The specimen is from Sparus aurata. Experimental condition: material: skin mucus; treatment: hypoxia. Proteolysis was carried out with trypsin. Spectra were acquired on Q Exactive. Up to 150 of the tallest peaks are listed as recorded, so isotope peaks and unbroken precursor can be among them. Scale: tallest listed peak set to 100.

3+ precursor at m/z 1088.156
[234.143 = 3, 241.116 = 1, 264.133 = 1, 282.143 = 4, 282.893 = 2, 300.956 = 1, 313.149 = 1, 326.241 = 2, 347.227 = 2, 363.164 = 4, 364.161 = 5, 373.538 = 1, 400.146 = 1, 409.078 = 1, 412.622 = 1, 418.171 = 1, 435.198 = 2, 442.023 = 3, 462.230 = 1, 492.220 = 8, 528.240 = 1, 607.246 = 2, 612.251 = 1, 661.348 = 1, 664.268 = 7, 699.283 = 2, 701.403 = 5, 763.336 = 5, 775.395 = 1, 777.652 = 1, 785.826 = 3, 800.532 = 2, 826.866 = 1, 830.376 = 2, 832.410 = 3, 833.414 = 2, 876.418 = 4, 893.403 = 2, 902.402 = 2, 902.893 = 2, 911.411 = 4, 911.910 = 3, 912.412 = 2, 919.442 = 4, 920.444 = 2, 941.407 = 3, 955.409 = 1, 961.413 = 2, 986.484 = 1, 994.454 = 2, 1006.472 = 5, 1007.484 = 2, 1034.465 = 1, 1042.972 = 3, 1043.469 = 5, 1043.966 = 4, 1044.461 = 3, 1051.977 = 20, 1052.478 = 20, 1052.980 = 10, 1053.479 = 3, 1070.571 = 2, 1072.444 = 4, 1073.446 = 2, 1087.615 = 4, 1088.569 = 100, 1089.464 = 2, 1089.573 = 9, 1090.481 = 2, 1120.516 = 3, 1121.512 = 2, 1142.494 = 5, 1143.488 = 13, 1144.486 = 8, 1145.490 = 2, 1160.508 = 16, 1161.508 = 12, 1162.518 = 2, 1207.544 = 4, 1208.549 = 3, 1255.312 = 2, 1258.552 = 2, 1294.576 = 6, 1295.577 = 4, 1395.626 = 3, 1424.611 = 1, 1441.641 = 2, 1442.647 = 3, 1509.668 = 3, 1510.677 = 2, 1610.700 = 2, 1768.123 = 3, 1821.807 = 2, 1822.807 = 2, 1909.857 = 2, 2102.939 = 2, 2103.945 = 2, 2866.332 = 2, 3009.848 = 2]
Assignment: QAYVSSGHQMAPPSPNTNTSSNSSGGGGEQLSK
Probability correct: 0.99
Molecular formula: C132H208N42O53S
Calculated monoisotopic mass: 3261.4593 Da
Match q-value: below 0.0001
Protein match: RNA binding motif, single stranded interacting protein 2a (LOC115583760, A0A671YEJ7)
Location: 26-58
Organism: Sparus aurata
Precursor neutral mass: 3261.446 Da
Stretches of unproven order: Q1-Y3, S5-H8, Q9-A11, P12-S14, P15-N16, G28-Q30, S32-K33
Fragment ions:
234.143,y2
264.133,internal-PPS-H2O
282.143,internal-PPS
313.149,internal-PNT
347.227,y3
363.164,b3
462.230,b4
528.240,internal-PNTNT
661.348,y6
775.395,y8
826.866,b16 2+
830.376,b8
832.410,y9
833.414,y9 iso1
902.402,y19-H2O 2+
911.411,y19 2+
911.910,y19 2+ iso1
912.412,y19 2+ iso2
919.442,y10
920.444,y10 iso1
941.407,b9-NH3
994.454,y21-H2O 2+
1006.472,y11
1007.484,y11 iso1
1042.972,y22-H2O 2+
1043.469,y22-NH3 2+
1043.966,y22-NH3 2+ iso1
1044.461,y22-NH3 2+ iso2
1051.977,y22 2+
1052.478,y22 2+ iso1
1052.980,y22 2+ iso2
1053.479,y22 2+ iso3
1072.444,b10-NH3
1073.446,b10-NH3 iso1
1120.516,y12
1121.512,y12 iso1
1142.494,b11-H2O
1143.488,b11-NH3
1144.486,b11-NH3 iso1
1145.490,b11-NH3 iso2
1160.508,b11
1161.508,b11 iso1
1162.518,b11 iso2
1207.544,y13
1208.549,y13 iso1
1294.576,y14
1295.577,y14 iso1
1395.626,y15
1424.611,b14-NH3
1441.641,b14
1442.647,b14 iso1
1509.668,y16
1510.677,y16 iso1
1610.700,y17
1821.807,y19
1822.807,y19 iso1
2102.939,y22
2103.945,y22 iso1